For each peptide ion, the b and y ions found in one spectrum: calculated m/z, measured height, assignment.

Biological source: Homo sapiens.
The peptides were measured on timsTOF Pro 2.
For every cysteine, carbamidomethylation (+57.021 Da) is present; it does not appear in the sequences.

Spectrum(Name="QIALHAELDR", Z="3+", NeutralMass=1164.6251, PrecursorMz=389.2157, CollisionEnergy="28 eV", x=[290.146, 370.688, 403.230, 427.230, 462.749, 519.291, 532.273, 603.310, 740.369, 924.490], h=[0.12, 0.46, 0.18, 0.15, 0.10, 0.16, 0.19, 1.00, 0.10, 0.08], ion=["y2", "y6^2+", "y3", "y7^2+", "y8^2+", "y9^2+", "y4", "y5", "y6", "y8"])

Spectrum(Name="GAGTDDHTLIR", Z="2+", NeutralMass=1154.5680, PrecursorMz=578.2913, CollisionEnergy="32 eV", x=[287.135, 288.203, 401.287, 402.162, 502.335, 517.189, 639.394, 654.248, 754.421, 755.295, 868.380, 869.448, 970.495, 981.464, 1027.517, 1098.554], h=[0.12, 0.12, 0.40, 0.13, 0.92, 0.07, 1.00, 0.23, 0.76, 0.21, 0.18, 0.81, 0.20, 0.05, 0.30, 0.01], ion=["b4", "y2", "y3", "b5", "y4", "b6", "y5", "b7", "y6", "b8", "b9", "y7", "y8", "b10", "y9", "y10"])

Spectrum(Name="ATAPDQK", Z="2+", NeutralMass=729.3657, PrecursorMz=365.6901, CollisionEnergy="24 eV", x=[275.171, 390.198, 487.251, 558.288, 659.336], h=[0.19, 0.20, 0.76, 1.00, 0.31], ion=["y2", "y3", "y4", "y5", "y6"])

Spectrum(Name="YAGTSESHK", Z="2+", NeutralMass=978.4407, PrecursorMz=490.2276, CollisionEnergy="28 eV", x=[235.108, 284.172, 292.129, 371.204, 393.177, 500.246, 587.278, 688.326, 745.348, 816.385, 833.342], h=[0.68, 0.28, 0.33, 0.40, 0.18, 0.38, 0.08, 0.19, 1.00, 0.36, 0.08], ion=["b2", "y2", "b3", "y3", "b4", "y4", "y5", "y6", "y7", "y8", "b8"])

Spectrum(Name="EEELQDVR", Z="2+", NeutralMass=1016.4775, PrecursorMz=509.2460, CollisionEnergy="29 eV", x=[259.092, 274.187, 388.135, 389.214, 517.273, 630.357, 759.400, 888.442], h=[0.15, 0.52, 0.26, 0.56, 1.00, 0.69, 0.70, 0.14], ion=["b2", "y2", "b3", "y3", "y4", "y5", "y6", "y7"])